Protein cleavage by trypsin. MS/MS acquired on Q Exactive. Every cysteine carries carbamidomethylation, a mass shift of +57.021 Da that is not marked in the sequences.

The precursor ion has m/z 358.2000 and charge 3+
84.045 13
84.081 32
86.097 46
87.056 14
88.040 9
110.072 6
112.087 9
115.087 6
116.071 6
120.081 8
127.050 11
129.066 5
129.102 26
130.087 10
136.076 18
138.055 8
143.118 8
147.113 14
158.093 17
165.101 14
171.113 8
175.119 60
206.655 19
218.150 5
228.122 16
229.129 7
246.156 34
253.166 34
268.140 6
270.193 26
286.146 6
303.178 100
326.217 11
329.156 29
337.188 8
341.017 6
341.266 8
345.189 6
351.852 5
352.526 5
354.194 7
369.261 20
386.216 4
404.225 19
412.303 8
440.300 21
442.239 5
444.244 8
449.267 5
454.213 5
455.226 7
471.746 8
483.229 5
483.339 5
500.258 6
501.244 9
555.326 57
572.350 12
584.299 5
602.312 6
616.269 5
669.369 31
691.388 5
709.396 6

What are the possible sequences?
1) LRVADNTGAR (confident)

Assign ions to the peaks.
86.097 -> immonium L/I; 87.056 -> immonium N; 88.040 -> immonium D; 112.087 -> immonium R-17; 129.066 -> internal GA; 143.118 -> internal VA-28; 158.093 -> y1-17; 171.113 -> internal VA; 175.119 -> y1; 229.129 -> y2-17; 246.156 -> y2; 253.166 -> b2-17; 270.193 -> b2; 303.178 -> y3; 341.266 -> a3; 352.526 -> prec-17^3+; 369.261 -> b3; 386.216 -> y4-18; 404.225 -> y4; 412.303 -> a4; 440.300 -> b4; 442.239 -> internal RVAD; 471.746 -> y9-17^2+; 500.258 -> y5-18; 501.244 -> y5-17; 555.326 -> b5; 616.269 -> y6-17; 669.369 -> b6

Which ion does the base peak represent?
It is y3 at m/z 303.178: the last 3 residues (GAR), charge 1+.

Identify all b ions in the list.
b2, b3, b4, b5 and b6.

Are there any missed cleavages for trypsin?
Uncut after R2; total 1.